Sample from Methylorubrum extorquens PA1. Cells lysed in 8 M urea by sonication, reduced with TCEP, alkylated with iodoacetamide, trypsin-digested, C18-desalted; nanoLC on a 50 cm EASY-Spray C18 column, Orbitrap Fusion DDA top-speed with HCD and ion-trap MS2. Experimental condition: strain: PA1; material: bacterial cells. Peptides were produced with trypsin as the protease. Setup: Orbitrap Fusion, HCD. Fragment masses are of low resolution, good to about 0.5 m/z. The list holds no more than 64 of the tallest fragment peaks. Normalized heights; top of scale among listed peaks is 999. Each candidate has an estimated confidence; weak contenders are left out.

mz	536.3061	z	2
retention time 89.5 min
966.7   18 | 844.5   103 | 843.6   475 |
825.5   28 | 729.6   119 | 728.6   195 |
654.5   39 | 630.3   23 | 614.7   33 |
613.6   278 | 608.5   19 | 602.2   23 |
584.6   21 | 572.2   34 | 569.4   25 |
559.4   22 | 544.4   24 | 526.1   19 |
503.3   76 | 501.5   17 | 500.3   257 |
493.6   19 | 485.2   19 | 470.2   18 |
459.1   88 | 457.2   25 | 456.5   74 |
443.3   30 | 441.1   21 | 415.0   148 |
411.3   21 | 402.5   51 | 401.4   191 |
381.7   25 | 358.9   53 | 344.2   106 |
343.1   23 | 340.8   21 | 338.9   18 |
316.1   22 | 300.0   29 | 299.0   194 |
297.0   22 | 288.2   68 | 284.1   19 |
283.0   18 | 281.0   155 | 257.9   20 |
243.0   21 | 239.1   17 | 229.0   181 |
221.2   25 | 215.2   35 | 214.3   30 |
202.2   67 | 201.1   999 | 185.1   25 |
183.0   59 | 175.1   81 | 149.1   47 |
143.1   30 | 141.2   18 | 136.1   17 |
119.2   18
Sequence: DLDDLVLLR
Estimated confidence: very high
Close rivals: -
Molecular formula: C47H82N12O16
Monoisotopic mass: 1070.5972 Da
Explained intensity: 67%
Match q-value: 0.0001
From protein: Glutamate--tRNA ligase 1 (gltX1, A9W910)
Observed mass: 1070.598 Da
Order taken from the database: D1-L2
Peak labels: 201.1: a2 | 843.6: y7 | 613.6: y5 | 500.3: y4 | 728.6: y6 | 401.4: y3 | 229.0: b2 | 729.6: y6 isotope | 344.2: b3 | 844.5: y7 isotope | 459.1: b4 | 175.1: y1 | 288.2: y2 | 402.5: y3 isotope | 572.2: b5 | 614.7: y5 isotope | 825.5: y7-H2O | 316.1: a3 | 441.1: b4-H2O | 501.5: y4 isotope